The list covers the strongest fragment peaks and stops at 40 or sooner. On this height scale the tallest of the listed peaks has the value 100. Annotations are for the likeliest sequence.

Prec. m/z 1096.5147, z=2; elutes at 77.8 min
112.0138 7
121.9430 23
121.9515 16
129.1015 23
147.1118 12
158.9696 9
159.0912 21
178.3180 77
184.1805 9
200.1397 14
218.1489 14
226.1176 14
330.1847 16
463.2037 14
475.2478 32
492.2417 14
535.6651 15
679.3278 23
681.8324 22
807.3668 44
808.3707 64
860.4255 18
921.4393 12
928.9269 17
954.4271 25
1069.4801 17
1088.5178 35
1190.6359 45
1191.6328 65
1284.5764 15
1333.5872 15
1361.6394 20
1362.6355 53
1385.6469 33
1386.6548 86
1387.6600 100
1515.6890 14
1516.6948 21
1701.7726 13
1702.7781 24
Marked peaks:
147.1118,y1+
218.1489,y2+
860.4255,y7+
1385.6469,y12+
200.1397,b2+
492.2417,b4+
807.3668,b6+
129.1015,y1-H2O+
1515.6890,b13-NH3+
159.0912,W immonium
1516.6948,b13-NH3+ 13C
First choice: KAEYWEPALEDSLDC[+125.0477]VAK - good, 90%
PTMs: N-ethylmaleimide on C15 | Molecular formula: C98H146N22O33S | Calculated mass: 2191.0143 Da | Precursor mass error: +0.2 ppm | Intensity explained: 21% | Precursor neutral mass: 2191.015 Da | Stretches of unproven order: K1-A2, E3-Y4, W5-E6, P7-D11, S12-V16

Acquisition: The study's record names Yarrowia lipolytica and Rhodotorula toruloides. Recorded for this sample: strain: IFO0880; material: cells; method: label-free data-dependent acquisition, Orbitrap Fusion Lumos. For digestion, trypsin was used. Fragmentation mode: HCD.